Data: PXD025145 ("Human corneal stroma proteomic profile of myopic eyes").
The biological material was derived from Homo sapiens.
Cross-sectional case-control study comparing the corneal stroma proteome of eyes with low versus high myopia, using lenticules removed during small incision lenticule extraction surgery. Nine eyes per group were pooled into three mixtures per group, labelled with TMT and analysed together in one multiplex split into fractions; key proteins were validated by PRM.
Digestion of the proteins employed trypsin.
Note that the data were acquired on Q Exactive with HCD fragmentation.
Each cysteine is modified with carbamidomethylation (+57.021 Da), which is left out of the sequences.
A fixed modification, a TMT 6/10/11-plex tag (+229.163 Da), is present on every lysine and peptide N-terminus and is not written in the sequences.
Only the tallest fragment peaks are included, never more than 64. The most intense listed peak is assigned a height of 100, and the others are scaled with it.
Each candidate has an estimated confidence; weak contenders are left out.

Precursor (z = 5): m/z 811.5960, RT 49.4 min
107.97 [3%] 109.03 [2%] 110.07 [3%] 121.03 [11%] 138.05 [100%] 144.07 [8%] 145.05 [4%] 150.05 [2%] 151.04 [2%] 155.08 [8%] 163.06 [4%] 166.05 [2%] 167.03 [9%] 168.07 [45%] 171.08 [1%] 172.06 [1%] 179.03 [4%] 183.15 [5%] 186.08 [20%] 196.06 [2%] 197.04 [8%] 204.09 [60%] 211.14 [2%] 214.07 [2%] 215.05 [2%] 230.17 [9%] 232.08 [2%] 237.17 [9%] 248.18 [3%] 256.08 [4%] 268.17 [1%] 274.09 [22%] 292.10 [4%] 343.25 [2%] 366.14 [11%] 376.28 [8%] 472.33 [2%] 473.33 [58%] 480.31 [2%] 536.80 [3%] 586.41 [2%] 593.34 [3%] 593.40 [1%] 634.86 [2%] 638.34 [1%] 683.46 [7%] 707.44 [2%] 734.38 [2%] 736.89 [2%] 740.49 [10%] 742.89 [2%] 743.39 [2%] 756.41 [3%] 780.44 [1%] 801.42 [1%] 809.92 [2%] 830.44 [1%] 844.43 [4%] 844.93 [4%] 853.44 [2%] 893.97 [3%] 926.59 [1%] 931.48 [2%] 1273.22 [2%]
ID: no reliable match
Precursor neutral mass: 4052.944 Da